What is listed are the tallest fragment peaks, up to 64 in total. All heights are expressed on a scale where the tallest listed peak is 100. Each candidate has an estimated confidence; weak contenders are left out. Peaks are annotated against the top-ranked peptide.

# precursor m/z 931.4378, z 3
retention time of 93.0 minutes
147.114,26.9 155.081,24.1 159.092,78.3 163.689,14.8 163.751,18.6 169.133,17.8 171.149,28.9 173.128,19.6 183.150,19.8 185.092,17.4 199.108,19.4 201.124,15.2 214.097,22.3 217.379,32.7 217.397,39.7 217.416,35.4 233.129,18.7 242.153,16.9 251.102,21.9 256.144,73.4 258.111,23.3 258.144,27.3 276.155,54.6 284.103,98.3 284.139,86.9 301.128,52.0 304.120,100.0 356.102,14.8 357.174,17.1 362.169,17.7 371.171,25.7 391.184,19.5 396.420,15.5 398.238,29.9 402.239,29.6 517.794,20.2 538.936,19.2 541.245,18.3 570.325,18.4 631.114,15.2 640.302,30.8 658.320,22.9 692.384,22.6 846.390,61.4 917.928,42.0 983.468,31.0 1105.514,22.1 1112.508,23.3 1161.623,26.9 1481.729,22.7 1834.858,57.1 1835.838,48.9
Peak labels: y1+ +K (147.114); y2+ +E (276.155); y3+ +D (391.184); y8+ (846.390); y9+ +H (983.468); y10+ +E (1112.508); y16+ (1834.858); y16++ (917.928); b2+ +WN (301.128); y2-H2O+ (258.144); b2-NH3+ (284.103); internal PYT (362.169); internal PWS (371.171); internal PWSTSV (658.320); imm. W (159.092)
Top hit: WNPWSTSVPYTTFIEHPMAGVDEK (90%)
Modifications: none | Calculated mass: 2791.2952 Da | Precursor mass error: -1.3 ppm | Matched intensity: 38% | Bonds covered: 8 of 23 | Protein match: Tumor protein p63-regulated gene 1-like protein (TPRG1L, Q32LJ4) | Position in protein: 182-205 | Species: Bos taurus | Residues the ladder does not order: W1-N2, P3-V8, P9-I14, P17-V21

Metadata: The sample derives from Bos taurus. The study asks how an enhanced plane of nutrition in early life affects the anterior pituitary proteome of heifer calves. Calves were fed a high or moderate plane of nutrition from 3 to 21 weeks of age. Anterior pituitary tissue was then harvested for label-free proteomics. Conditions of this sample: material: anterior pituitary; time: 21 weeks of age. Peptides were generated by digestion with trypsin. Peptides were fragmented with HCD and the spectra were recorded on Q Exactive HF.